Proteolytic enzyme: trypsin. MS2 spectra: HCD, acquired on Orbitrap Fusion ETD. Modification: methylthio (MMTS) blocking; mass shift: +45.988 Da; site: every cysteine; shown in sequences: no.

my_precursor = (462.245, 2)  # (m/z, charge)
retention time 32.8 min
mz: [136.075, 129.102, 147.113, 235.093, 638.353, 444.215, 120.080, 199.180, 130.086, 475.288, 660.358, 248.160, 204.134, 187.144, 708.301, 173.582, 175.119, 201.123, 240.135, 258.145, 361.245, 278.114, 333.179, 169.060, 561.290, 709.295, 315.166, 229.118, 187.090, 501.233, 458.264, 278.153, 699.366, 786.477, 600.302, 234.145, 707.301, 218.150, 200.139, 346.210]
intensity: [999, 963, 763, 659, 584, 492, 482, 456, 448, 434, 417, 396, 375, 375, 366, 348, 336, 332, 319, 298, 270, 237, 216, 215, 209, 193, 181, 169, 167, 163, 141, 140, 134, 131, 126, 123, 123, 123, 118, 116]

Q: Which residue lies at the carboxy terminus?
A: Residue: lysine (K).

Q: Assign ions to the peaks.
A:
147.11: y1
248.16: y2
361.25: y3
475.29: y4
638.35: y5
129.10: y1-H2O
130.09: y1-NH3
458.26: y4-NH3
169.06: b2-H2O
258.15: a3
136.08: immonium Y

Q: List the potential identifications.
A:
1. EGVYNLTK	99%

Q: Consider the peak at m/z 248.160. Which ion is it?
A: It is y2 at m/z 248.160: the last 2 residues (TK), charge 1+.

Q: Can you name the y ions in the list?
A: y1, y2, y3, y4 and y5.

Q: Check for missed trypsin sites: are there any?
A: Count: 0.

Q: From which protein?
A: Peroxisomal trans-2-enoyl-CoA reductase (Pecr, Q99MZ7), residues 176 to 183.